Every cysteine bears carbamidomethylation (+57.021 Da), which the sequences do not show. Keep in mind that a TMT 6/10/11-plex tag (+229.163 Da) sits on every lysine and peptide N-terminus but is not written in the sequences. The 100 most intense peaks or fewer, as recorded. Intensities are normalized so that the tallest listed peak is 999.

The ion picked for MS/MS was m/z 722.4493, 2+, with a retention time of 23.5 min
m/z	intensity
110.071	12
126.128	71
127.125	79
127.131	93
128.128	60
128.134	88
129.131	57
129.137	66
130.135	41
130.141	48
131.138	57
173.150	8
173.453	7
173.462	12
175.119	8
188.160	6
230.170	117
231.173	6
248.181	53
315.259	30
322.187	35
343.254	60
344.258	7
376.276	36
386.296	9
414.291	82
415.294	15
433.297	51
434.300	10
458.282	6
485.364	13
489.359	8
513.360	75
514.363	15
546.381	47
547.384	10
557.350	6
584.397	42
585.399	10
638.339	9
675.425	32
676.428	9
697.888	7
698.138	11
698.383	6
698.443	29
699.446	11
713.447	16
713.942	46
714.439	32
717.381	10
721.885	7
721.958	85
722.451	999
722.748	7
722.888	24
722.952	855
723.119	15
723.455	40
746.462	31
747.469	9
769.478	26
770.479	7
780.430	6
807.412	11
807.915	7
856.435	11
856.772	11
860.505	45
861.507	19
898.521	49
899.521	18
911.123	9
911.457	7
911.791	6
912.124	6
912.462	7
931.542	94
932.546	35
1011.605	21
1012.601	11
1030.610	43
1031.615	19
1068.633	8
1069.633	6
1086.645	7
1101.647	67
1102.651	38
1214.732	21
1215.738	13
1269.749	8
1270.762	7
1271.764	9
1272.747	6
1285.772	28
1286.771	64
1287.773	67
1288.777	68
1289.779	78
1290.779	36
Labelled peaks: 376.276 y1 +K, 433.297 y2 +G, 546.381 y3 +L, 675.425 y4 +E, 746.462 y5 +A, 860.505 y6 +N, 931.542 y7 +A, 1030.610 y8 +V, 1101.647 y9 +A, 343.254 b1 +L, 414.291 b2 +A, 513.360 b3 +V, 584.397 b4 +A, 698.443 b5 +N, 769.478 b6 +A, 898.521 b7 +E, 1011.605 b8 +L, 1068.633 b9 +G, 315.259 a1, 386.296 a2, 485.364 a3, 713.447 p-18^2, 713.942 p-17^2, 722.451 p^2, 230.170 intact tag, 126.128 reporter ion, 127.125 reporter ion, 127.131 reporter ion, 128.128 reporter ion, 128.134 reporter ion, 129.131 reporter ion, 129.137 reporter ion, 130.135 reporter ion, 130.141 reporter ion, 131.138 reporter ion, 231.173 intact tag isotope, 344.258 b1 isotope, 415.294 b2 isotope, 434.300 y2 isotope, 514.363 b3 isotope, 547.384 y3 isotope, 585.399 b4 isotope, 676.428 y4 isotope, 699.446 b5 isotope, 714.439 p-17^2 isotope, 722.952 p^2 isotope, 723.455 p^2 2nd isotope, 747.469 y5 isotope, 770.479 b6 isotope, 861.507 y6 isotope, 899.521 b7 isotope, 932.546 y7 isotope, 1012.601 b8 isotope, 1031.615 y8 isotope, 1069.633 b9 isotope, 1102.651 y9 isotope
Possible peptides: {"LAVANAELGK": "99%"}
Modifications: only the fixed ones | Formula: C59[13C]8H116N14[15N]2O18 | Calculated mass: 1442.8863 Da | Explained intensity: 82% | Bonds covered: 9 of 9 | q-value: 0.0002 | Order not shown by the fragments: none

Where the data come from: Species sampled: Homo sapiens. Conditions of this sample: material: sperm from semen; clinical group: normal. Digested with trypsin. Peptides were fragmented with HCD and the spectra were recorded on Orbitrap Fusion.